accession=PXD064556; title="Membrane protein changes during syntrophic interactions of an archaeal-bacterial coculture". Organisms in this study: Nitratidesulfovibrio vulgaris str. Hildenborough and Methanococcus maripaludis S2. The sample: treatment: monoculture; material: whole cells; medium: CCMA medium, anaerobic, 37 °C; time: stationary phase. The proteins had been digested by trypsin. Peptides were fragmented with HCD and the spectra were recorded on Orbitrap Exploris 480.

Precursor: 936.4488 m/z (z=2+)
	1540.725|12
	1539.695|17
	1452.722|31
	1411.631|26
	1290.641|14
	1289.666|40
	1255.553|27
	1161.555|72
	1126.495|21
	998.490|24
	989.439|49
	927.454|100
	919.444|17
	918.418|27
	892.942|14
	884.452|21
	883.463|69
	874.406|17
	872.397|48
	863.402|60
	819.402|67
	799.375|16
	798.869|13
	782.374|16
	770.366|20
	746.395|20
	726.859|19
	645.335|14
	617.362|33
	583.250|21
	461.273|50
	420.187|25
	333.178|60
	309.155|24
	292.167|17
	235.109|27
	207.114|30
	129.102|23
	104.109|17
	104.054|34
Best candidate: SFGQYKYDHEGVKGEK
Probability: 99%
Monoisotopic mass: 1870.8850 Da
Mass error: -1.0 ppm
Bond coverage: 13 of 15
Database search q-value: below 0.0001
Source protein: Modulator of DNA gyrase (MMP1488, Q6LX64)
Position in protein: 289-304
Species: Methanococcus maripaludis
Neutral mass: 1870.883 Da
Order taken from the database: G3-Q4, G11-V12
Peak labels:
* 333.18 = y3
* 461.27 = y4
* 617.36 = y6
* 746.40 = y7
* 883.46 = y8
* 998.49 = y9
* 1161.56 = y10
* 1289.67 = y11
* 645.34 = y11²⁺
* 1452.72 = y12
* 726.86 = y12²⁺
* 819.40 = y14²⁺
* 892.94 = y15²⁺
* 235.11 = b2
* 420.19 = b4
* 583.25 = b5
* 874.41 = b7
* 989.44 = b8
* 1126.50 = b9
* 1255.55 = b10
* 1411.63 = b12
* 770.37 = b13²⁺
* 798.87 = b14²⁺
* 863.40 = b15²⁺
* 129.10 = y1-H2O
* 782.37 = y13-NH3²⁺
* 207.11 = a2
* 927.45 = p-H2O²⁺
* 292.17 = internal YK
* 799.38 = b14²⁺ M+1